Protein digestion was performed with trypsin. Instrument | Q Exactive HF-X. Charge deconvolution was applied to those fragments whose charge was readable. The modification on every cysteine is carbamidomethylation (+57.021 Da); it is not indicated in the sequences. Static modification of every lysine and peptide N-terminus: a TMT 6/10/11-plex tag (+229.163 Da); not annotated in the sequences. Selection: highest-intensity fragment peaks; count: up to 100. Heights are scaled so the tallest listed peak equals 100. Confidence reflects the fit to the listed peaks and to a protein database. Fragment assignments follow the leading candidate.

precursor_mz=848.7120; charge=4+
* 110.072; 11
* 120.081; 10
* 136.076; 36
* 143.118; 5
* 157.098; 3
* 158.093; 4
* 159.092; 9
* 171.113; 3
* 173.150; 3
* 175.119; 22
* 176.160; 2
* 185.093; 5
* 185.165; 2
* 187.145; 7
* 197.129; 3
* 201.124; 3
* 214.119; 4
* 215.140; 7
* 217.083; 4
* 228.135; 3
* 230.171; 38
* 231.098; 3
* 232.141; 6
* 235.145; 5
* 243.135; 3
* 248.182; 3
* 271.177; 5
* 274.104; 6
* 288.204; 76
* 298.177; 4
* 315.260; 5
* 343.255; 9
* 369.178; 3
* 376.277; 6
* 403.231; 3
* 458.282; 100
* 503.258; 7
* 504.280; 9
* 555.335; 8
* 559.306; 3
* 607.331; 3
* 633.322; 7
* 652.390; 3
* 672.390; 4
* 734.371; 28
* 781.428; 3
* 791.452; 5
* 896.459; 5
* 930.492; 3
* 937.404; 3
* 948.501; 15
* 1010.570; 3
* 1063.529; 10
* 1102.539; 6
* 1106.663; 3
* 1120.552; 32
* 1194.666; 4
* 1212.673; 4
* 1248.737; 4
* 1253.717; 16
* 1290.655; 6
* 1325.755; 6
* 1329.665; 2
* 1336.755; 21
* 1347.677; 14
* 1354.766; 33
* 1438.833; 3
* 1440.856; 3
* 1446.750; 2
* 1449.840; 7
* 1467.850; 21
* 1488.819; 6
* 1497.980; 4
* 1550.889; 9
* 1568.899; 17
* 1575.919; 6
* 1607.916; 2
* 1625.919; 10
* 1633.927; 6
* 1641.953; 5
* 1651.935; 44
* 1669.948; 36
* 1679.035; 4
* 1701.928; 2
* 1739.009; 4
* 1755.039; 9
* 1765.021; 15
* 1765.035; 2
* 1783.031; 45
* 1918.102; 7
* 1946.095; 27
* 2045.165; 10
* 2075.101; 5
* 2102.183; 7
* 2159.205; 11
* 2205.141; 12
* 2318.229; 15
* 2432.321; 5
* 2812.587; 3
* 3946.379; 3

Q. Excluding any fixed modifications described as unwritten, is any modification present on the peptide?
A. No.

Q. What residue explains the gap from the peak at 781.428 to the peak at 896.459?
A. Gap of 115.031 observed, consistent with residue mass 115.027 for aspartate (D).

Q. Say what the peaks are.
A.
imm Y	136.076
internal-GL-CO	143.118
internal-VG	157.098
y1-NH3	158.093
internal-GL	171.113
y1	175.119
internal-TI-CO	187.145
internal-TI-H2O	197.129
internal-VGG	214.119
internal-TI	215.140
internal-DT	217.083
internal-GGL	228.135
tag ion	230.171
internal-TE	231.098
y2-NH3	271.177
internal-GDT	274.104
y2	288.204
a1	315.260
b1	343.255
y3	403.231
b2	458.282
y4	504.280
b3	555.335
y5	633.322
b4	652.390
y6	734.371
b5	781.428
b6	896.459
y8-H2O	930.492
y8	948.501
y9	1063.529
y10-H2O	1102.539
y10	1120.552
b7	1253.717
y12	1290.655
y13-H2O	1329.665
b8-H2O	1336.755
y13	1347.677
b8	1354.766
y14	1446.750
b9-H2O	1449.840
b9	1467.850
b10-H2O	1550.889
b10	1568.899
a11	1641.953
b11-H2O	1651.935
b11	1669.948
a12	1755.039
b12-H2O	1765.021
b12	1783.031
a13	1918.102
b13	1946.095
b14	2045.165
b15	2102.183
b16	2159.205

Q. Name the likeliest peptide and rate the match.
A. LDPPEDKTITTLYVGGLGDTITETDLR
Confidence: firm, 99%